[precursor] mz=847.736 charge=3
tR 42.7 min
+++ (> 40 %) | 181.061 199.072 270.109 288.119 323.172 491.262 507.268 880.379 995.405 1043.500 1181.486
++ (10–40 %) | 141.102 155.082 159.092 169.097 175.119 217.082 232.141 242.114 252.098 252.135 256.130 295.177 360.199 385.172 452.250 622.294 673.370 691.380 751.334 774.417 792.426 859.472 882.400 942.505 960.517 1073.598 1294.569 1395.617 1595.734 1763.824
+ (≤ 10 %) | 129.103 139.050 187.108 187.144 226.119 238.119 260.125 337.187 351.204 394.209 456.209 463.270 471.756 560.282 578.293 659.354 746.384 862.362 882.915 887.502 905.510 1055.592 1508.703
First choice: (+42.01)-SSAPAPGPAPASLTLWDEEDFQGR [0.99]
Bonds covered: 18 of 23 | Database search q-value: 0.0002 | Species: Homo sapiens | Precursor neutral mass: 2540.186 Da | Stretches of unproven order: S1-S2, P6-A9, P10-A11
Explained peaks: 141.102 int. AP-CO, 155.082 int. PG, 159.092 W immonium, 169.097 int. AP, 175.119 y1, 199.072 b2-H2O, 217.082 b2, 226.119 int. APG, 232.141 y2, 238.119 int. SAP-H2O, 252.135 int. PGP, 256.130 int. SAP, 260.125 a3, 270.109 b3-H2O, 288.119 b3, 323.172 int. PAPG, 337.187 int. APAP, 360.199 y3, 385.172 b4, 456.209 b5, 491.262 int. PAPGPA, 507.268 y4, 622.294 y5, 751.334 y6, 862.362 y7-H2O, 880.379 y7, 995.405 y8, 1043.500 y19²⁺, 1181.486 y9, 1294.569 y10, 1395.617 y11, 1508.703 y12, 1595.734 y13, 1763.824 y15

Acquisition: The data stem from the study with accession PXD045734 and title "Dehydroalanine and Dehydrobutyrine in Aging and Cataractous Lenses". Taxonomy: Homo sapiens. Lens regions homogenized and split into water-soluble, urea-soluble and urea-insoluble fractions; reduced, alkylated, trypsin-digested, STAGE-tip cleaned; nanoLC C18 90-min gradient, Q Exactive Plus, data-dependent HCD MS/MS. Conditions of this sample: material: lens fiber cells; extract: urea-insoluble fraction. The proteins were cleaved with trypsin. The experiment used HCD for fragmentation.